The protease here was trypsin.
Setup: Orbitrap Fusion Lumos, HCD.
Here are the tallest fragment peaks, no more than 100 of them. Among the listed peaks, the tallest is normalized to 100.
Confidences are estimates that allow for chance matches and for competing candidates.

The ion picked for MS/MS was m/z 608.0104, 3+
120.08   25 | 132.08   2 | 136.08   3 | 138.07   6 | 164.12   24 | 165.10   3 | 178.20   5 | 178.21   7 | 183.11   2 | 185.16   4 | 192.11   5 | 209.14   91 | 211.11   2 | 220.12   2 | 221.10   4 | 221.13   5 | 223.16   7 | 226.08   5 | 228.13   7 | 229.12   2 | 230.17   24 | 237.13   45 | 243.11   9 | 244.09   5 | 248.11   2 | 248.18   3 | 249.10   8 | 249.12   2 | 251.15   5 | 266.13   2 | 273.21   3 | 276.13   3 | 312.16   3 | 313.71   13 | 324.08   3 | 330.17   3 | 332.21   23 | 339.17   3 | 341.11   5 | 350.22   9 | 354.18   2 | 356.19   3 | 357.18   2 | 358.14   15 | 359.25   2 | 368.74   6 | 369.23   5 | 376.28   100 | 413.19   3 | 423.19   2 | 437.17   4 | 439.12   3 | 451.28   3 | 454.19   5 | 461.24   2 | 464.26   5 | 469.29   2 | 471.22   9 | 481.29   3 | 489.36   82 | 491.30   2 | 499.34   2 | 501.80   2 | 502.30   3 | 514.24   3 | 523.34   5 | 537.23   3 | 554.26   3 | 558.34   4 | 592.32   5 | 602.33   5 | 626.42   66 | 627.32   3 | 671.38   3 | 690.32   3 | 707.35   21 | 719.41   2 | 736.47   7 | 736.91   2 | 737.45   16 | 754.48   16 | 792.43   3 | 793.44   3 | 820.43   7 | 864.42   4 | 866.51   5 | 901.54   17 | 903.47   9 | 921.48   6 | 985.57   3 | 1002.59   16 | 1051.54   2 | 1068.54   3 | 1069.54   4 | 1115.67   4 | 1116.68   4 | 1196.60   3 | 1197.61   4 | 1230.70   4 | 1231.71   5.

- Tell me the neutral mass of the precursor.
  Evaluating 3 × (m/z − 1.00728) gives 1821.009 Da.

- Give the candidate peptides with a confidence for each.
  #1 HVLNQDLTFQHIK[TMT6plex] [99%]

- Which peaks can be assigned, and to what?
  immonium F	120.08
a2	209.14
int TF-CO	221.13
int HI-CO	223.16
int LN	228.13
int DL	229.12
tag ion	230.17
b2	237.13
int NQ	243.11
int QD	244.09
int TF	249.12
int HI	251.15
int QH	266.13
int FQ	276.13
int DLT-H2O	312.16
y3^2	313.71
int DLT	330.17
b3-H2O	332.21
b3	350.22
b6^2	354.18
int LNQ	356.19
int QDL	357.18
int NQD	358.14
y1-NH3	359.25
y4-NH3^2	369.23
y1	376.28
int FQH	413.19
y5^2	451.28
b8^2	461.24
b4	464.26
int LNQD	471.22
y2	489.36
y6^2	501.80
y6^2 iso1	502.30
int TFQH	514.24
y7^2	558.34
b5	592.32
parent-NH3^3	602.33
y3	626.42
y9-NH3^2	671.38
b6-NH3	690.32
b6	707.35
y4-H2O	736.47
y10^2	736.91
y4-NH3	737.45
y4	754.48
a7	792.43
y11^2	793.44
b7	820.43
y5	901.54
b8-H2O	903.47
b8	921.48
y6-NH3	985.57
y6	1002.59
b9	1068.54
y7	1115.67
y7 iso1	1116.68
b10	1196.60
b10 iso1	1197.61
y8	1230.70
y8 iso1	1231.71